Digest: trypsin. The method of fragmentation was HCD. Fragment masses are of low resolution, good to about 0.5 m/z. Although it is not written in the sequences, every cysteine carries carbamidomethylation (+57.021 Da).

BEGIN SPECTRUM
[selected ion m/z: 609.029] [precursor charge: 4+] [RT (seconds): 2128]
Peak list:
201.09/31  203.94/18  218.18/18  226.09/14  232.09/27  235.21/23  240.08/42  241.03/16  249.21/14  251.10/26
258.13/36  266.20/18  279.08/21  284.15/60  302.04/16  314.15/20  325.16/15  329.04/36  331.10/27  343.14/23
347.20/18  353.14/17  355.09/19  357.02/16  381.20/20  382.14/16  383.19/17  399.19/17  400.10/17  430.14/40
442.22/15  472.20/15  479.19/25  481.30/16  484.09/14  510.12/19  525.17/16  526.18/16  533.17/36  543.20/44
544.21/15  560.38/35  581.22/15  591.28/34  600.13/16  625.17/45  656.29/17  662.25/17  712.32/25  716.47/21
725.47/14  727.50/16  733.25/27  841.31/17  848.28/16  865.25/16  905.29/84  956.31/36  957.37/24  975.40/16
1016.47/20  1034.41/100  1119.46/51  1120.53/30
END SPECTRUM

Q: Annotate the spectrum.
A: y2+ +HK at 284.15 | y3+ +D at 399.19 | y5+ +PE at 625.17 | y6+ +S at 712.32 | y7+ +E at 841.31 | y8+ +D at 956.31 | y9+ +Y at 1119.46 | y9++ at 560.38 | y12++ +CAV at 725.47 | b3+ +TAE at 302.04 | b4+ +Q at 430.14 | b5+ +I at 543.20 | b6+ +L at 656.29 | b7+ +A at 727.50 | b16++ at 905.29 | y3-H2O+ at 381.20 | b5-NH3+ at 526.18 | b5+ isotope at 544.21 | y8+ isotope at 957.37 | y9+ isotope at 1120.53

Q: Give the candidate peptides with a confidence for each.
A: TAEQILAEQCAVYDESPEDHK [very strong, 99%]

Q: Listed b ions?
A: b3, b4, b5, b6, b7 and b16.